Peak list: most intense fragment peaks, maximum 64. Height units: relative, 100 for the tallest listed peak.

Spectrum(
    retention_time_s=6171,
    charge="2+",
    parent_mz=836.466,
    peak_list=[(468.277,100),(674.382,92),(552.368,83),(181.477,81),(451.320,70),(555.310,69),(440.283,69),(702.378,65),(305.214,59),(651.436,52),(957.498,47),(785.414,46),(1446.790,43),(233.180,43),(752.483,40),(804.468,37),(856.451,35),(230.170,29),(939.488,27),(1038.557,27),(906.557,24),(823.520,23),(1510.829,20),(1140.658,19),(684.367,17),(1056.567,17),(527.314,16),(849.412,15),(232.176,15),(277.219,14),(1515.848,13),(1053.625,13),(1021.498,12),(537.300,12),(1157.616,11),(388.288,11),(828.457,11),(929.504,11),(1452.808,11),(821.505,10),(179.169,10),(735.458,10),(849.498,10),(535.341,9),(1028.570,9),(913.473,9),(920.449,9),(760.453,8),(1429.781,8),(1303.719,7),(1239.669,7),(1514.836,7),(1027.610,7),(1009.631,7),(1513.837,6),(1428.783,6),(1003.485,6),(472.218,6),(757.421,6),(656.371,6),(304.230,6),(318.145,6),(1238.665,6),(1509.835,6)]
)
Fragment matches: y1 = 451.320, y2 = 552.368, y3 = 651.436, y4 = 752.483, y5 = 823.520, b1 = 468.277, b2 = 555.310, b3 = 702.378, b4 = 849.412, b5 = 920.449, b6 = 1021.498, y2-NH3 = 535.341, y4-NH3 = 735.458, y6-CH4SO = 906.557, y7-CH4SO = 1053.625, y8-CH4SO = 1140.658, b2-H2O = 537.300, b3-H2O = 684.367, b4-CH4SO = 785.414, b5-CH4SO = 856.451, b6-CH4SO = 957.498, b6-H2O = 1003.485, b7-CH4SO = 1056.567, b8-CH4SO = 1157.616, a1 = 440.283, a2 = 527.314, a3 = 674.382, prec-CH4SO(2+) = 804.468, whole tag = 305.214
Best candidate: (tmtpro)-YSFM(ox)ATVTK(tmtpro) (prob. 99%)
Mods: a TMTpro tag on the N-terminus, oxidation on M4 and a TMTpro tag on K9; Theoretical neutral mass: 1670.9199 Da; Matched intensity: 68%; Backbone bonds with an ion: 8 of 8; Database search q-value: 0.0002; Precursor neutral mass: 1670.917 Da; Order not fixed by the main ion series: none

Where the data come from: Species in the dataset: Homo sapiens and Mus musculus. Sample conditions: run type: fraction series; material: hippocampus; tmt channels: wild type and Crbn knockout mice (4 each); fraction: 10. Peptides were produced with trypsin as the protease. Fragmentation by HCD; spectra measured on Orbitrap Eclipse.